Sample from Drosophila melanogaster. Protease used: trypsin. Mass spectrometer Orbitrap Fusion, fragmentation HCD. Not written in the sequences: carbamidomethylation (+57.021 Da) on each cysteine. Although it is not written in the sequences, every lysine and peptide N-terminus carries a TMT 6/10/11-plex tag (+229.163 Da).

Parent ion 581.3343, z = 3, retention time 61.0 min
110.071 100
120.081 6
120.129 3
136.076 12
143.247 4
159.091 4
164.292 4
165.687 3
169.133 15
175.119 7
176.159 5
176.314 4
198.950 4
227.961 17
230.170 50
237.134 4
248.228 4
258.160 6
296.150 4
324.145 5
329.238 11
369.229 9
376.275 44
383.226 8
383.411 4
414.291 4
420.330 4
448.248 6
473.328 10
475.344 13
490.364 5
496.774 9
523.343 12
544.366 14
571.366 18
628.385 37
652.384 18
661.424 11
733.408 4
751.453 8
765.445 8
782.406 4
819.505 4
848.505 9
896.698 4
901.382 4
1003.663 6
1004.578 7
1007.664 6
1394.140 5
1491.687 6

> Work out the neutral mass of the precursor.
M = (m/z − 1.00728) × 3 = 1740.981 Da.

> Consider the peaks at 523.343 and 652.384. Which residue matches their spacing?
Peak-to-peak difference 129.041; matches glutamate (E), residue mass 129.043.

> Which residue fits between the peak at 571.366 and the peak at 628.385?
The gap comes to 57.019. The residue that fits is glycine (G), residue mass 57.021.

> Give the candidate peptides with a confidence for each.
VLEGHEPVEFK [confident, 99%]

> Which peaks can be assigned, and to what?
imm(H): 110.071
imm(F): 120.081
tag ion: 230.170
b1: 329.238
y1: 376.275
b5^2: 383.226
y2: 523.343
b3: 571.366
b4: 628.385
y3: 652.384
y4: 751.453
b5: 765.445
y5: 848.505

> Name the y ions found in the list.
y1, y2, y3, y4 and y5.

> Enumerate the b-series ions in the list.
b1, b3, b4 and b5.